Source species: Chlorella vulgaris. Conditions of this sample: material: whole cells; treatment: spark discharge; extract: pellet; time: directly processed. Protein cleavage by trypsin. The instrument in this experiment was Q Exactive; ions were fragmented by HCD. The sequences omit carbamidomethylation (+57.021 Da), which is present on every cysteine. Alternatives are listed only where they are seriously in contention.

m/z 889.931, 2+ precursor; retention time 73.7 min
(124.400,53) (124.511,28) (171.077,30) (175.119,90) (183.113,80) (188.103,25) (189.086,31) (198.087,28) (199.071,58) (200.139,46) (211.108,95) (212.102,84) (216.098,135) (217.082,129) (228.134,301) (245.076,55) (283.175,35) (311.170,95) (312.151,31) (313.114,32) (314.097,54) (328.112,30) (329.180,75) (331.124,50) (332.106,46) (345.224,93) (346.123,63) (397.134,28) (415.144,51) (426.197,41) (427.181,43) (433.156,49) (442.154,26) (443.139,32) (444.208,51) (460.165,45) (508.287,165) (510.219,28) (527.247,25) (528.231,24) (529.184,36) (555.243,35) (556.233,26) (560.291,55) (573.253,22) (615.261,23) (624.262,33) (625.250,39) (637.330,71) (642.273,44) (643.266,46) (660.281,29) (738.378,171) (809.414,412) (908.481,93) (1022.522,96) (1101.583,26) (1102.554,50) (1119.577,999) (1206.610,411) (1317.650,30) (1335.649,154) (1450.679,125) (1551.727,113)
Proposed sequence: LNTDESPNVATEYGIR
Reliability: confident
Runners-up: none found
Elemental formula: C75H119N21O29
Calculated monoisotopic mass: 1777.8483 Da
Cleavages seen: 13 of 15
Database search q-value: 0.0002
Source protein: Thioredoxin domain-containing protein (D9Q98_004312, A0A9D4TS18)
Organism: Chlorella vulgaris
Order taken from the database: L1-N2, G14-I15
Fragment annotation: 175.119 [y1 +R], 345.224 [y3 +GI], 508.287 [y4 +Y], 637.330 [y5 +E], 738.378 [y6 +T], 809.414 [y7 +A], 908.481 [y8 +V], 1022.522 [y9 +N], 1119.577 [y10 +P], 560.291 [y10^2], 1206.610 [y11 +S], 1335.649 [y12 +E], 1450.679 [y13 +D], 1551.727 [y14 +T], 228.134 [b2 +LN], 329.180 [b3 +T], 444.208 [b4 +D], 573.253 [b5 +E], 660.281 [b6 +S], 1102.554 [y10-NH3], 1317.650 [y12-H2O], 211.108 [b2-NH3], 311.170 [b3-H2O], 426.197 [b4-H2O], 427.181 [b4-NH3], 555.243 [b5-H2O], 642.273 [b6-H2O], 200.139 [a2], 188.103 [internal NT-CO], 189.086 [internal TD-CO], 198.087 [internal NT-H2O], 199.071 [internal TD-H2O], 212.102 [internal PN], 216.098 [internal NT], 217.082 [internal TD], 245.076 [internal DE], 313.114 [internal NTD-H2O], 314.097 [internal DES-H2O], 328.112 [internal TDE-H2O], 331.124 [internal NTD], 332.106 [internal DES], 346.123 [internal TDE], 433.156 [internal TDES], 460.165 [internal NTDE]